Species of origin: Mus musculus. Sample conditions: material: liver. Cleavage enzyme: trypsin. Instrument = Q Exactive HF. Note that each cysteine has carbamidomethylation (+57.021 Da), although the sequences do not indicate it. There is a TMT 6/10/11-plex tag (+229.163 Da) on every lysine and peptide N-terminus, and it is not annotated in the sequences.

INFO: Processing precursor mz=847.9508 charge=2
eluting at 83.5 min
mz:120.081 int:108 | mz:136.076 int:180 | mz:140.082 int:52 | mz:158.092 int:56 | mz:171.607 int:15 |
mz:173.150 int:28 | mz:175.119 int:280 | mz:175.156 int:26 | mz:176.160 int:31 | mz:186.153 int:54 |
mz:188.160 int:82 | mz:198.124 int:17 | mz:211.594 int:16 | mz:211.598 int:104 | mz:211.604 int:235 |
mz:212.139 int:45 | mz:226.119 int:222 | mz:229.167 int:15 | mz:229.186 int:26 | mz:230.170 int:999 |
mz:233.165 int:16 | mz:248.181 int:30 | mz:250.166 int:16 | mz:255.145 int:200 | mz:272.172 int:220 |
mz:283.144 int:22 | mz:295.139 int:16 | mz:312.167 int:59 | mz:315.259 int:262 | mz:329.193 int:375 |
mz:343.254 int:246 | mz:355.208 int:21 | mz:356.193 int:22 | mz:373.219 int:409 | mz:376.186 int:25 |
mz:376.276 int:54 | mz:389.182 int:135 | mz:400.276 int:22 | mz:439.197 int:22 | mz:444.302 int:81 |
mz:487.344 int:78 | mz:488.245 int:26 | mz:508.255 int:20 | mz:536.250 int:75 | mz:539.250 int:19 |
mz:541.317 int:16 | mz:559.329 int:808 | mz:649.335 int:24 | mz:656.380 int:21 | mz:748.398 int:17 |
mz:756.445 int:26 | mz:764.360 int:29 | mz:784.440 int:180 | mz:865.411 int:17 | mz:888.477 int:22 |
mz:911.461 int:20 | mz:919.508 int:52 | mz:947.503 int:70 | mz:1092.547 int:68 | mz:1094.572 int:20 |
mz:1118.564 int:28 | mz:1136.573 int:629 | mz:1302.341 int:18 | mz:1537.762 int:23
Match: ITDPQYFLDTPR 99%
PTMs: only the fixed ones
Formula: C75[13C]4H120N17[15N]O23
Intensity explained: 78%
Bond coverage: 11 of 11
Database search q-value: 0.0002
Protein's organism: Mus musculus
Precursor neutral mass: 1693.887 Da
Residues whose order the peaks leave open: none
Fragment assignments:
mz:120.081 int:108 [immonium F] | mz:136.076 int:180 [immonium Y] | mz:140.082 int:52 [unassigned] | mz:158.092 int:56 [y1-NH3] | mz:171.607 int:15 [unassigned] |
mz:173.150 int:28 [unassigned] | mz:175.119 int:280 [y1] | mz:175.156 int:26 [unassigned] | mz:176.160 int:31 [unassigned] | mz:186.153 int:54 [unassigned] |
mz:188.160 int:82 [unassigned] | mz:198.124 int:17 [int. PQ-CO] | mz:211.594 int:16 [unassigned] | mz:211.598 int:104 [unassigned] | mz:211.604 int:235 [unassigned] |
mz:212.139 int:45 [unassigned] | mz:226.119 int:222 [int. PQ] | mz:229.167 int:15 [unassigned] | mz:229.186 int:26 [unassigned] | mz:230.170 int:999 [cleaved tag] |
mz:233.165 int:16 [unassigned] | mz:248.181 int:30 [unassigned] | mz:250.166 int:16 [unassigned] | mz:255.145 int:200 [y2-NH3] | mz:272.172 int:220 [y2] |
mz:283.144 int:22 [unassigned] | mz:295.139 int:16 [unassigned] | mz:312.167 int:59 [unassigned] | mz:315.259 int:262 [a1] | mz:329.193 int:375 [unassigned] |
mz:343.254 int:246 [b1] | mz:355.208 int:21 [y3-H2O] | mz:356.193 int:22 [y3-NH3] | mz:373.219 int:409 [y3] | mz:376.186 int:25 [int. FLD] |
mz:376.276 int:54 [unassigned] | mz:389.182 int:135 [int. PQY] | mz:400.276 int:22 [unassigned] | mz:439.197 int:22 [int. QYF] | mz:444.302 int:81 [b2] |
mz:487.344 int:78 [unassigned] | mz:488.245 int:26 [y4] | mz:508.255 int:20 [unassigned] | mz:536.250 int:75 [int. PQYF] | mz:539.250 int:19 [int. YFLD] |
mz:541.317 int:16 [b3-H2O] | mz:559.329 int:808 [b3] | mz:649.335 int:24 [int. PQYFL] | mz:656.380 int:21 [b4] | mz:748.398 int:17 [y6] |
mz:756.445 int:26 [a5] | mz:764.360 int:29 [int. PQYFLD] | mz:784.440 int:180 [b5] | mz:865.411 int:17 [unassigned] | mz:888.477 int:22 [unassigned] |
mz:911.461 int:20 [y7] | mz:919.508 int:52 [a6] | mz:947.503 int:70 [b6] | mz:1092.547 int:68 [unassigned] | mz:1094.572 int:20 [b7] |
mz:1118.564 int:28 [y9-H2O] | mz:1136.573 int:629 [y9] | mz:1302.341 int:18 [unassigned] | mz:1537.762 int:23 [unassigned]